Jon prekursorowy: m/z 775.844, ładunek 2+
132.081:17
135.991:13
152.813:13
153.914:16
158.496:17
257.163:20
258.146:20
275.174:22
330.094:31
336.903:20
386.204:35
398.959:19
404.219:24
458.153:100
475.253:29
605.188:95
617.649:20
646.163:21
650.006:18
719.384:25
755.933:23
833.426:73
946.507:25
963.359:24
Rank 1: C(pyrocam)WQM(ox)LNMLAEQK (confidence 0.75)
Neutral mass: 1549.673 Da
Annotation: 275.174 y_2; 404.219 y_3; 475.253 y_4; 719.384 y_6; 833.426 y_7; 946.507 y_8; 330.094 b_2; 458.153 b_3; 605.188 b_4; 963.359 b_7; 257.163 y_2-H2O; 258.146 y_2-NH3; 386.204 y_3-H2O

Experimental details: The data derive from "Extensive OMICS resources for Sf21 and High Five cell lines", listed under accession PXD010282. The study covers Spodoptera frugiperda and Trichoplusia ni. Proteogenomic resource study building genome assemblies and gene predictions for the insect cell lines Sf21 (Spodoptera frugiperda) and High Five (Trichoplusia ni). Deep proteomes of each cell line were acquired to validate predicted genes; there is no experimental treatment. Conditions of this sample: strain: High Five; material: cells; extract: tryptic peptides, high pH reversed-phase prefractionated; method: MaxQuant Andromeda peak list, HCD FTMS. For digestion, trypsin was used. The peak lists were processed by MaxQuant, which moves fragments of known charge to their 1+ m/z.